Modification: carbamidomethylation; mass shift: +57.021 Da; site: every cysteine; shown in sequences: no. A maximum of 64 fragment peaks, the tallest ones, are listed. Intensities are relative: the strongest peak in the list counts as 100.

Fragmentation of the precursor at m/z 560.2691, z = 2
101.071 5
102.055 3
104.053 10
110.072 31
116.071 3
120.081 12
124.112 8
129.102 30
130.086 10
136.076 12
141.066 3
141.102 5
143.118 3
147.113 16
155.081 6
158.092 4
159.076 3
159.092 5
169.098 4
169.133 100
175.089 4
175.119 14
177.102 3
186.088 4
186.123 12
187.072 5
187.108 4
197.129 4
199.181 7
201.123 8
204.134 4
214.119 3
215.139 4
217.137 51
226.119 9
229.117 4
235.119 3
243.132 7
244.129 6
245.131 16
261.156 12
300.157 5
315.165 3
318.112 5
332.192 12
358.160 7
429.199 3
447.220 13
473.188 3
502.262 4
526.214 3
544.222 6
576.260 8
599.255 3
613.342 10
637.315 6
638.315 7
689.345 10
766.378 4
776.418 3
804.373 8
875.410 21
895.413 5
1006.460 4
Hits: {"LMADLEDANK": "secure"}
Formula: C46H78N12O18S
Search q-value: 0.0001
Measured neutral mass: 1118.524 Da
Order not shown by the fragments: none
Fragment ions: 102.055 is imm. E | 104.053 is imm. M | 129.102 is y1-H2O | 130.086 is y1-NH3 | 147.113 is y1 | 217.137 is a2 | 244.129 is y2-NH3 | 245.131 is b2 | 261.156 is y2 | 300.157 is ADL internal | 315.165 is y3-NH3 | 318.112 is MAD internal | 332.192 is y3 | 358.160 is DLE internal | 429.199 is y8-H2O^2+ | 447.220 is y4 | 473.188 is DLED internal | 576.260 is y5 | 689.345 is y6 | 804.373 is y7 | 875.410 is y8 | 1006.460 is y9

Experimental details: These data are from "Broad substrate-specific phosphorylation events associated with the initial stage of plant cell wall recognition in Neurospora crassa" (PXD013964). Origin (species): Neurospora crassa. The study asks how Neurospora crassa changes protein phosphorylation in the first minutes after sensing plant cell wall-related sugars. Sucrose-grown wild-type mycelium was starved briefly, then shifted for 2 min to D-galacturonic acid plus L-rhamnose, D-glucose, D-xylose, cellobiose or glucomannodextrins, or kept for 1 h without carbon, with 4 biological replicates. Global proteome and IMAC-enriched phosphoproteome were measured label-free. Conditions of this sample: strain: FGSC 2489; genotype: wild type; medium: Vogel's salts, pre-grown on 2% sucrose; treatment: glucomannodextrins; dose: 2 mM; time: 2 minute. enzyme=trypsin. What were the spectra measured on? Q Exactive.